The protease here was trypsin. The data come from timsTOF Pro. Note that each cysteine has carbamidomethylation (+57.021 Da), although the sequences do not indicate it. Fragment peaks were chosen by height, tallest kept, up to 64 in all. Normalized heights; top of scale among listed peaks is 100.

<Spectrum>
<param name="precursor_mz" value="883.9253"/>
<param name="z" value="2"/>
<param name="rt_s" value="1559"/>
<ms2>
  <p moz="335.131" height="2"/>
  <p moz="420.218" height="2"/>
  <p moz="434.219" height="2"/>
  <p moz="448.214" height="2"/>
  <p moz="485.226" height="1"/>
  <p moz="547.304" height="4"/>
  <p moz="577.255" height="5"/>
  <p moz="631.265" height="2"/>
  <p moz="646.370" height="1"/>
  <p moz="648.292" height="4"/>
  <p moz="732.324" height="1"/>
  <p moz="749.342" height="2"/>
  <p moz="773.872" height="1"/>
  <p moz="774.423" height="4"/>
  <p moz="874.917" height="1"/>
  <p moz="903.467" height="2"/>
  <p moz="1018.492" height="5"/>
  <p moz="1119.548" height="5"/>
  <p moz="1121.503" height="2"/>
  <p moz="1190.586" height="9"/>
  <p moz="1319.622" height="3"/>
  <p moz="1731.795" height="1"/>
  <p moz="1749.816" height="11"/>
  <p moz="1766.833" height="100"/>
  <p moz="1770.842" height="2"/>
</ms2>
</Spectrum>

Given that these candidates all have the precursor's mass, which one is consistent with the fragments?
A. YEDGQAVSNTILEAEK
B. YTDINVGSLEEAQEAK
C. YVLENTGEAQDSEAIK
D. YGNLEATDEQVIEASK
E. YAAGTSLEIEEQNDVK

Option D: YGNLEATDEQVIEASK.

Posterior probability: 0.99
Interpreted peaks:
  335.131 b3
  420.218 a4
  434.219 y4
  448.214 b4
  547.304 y5
  577.255 b5
  631.265 b6-NH3
  646.370 y6
  648.292 b6
  749.342 b7
  773.872 y14^2
  774.423 y7
  874.917 precursor-H2O^2
  903.467 y8
  1018.492 y9
  1119.548 y10
  1190.586 y11
  1319.622 y12
  1766.833 precursor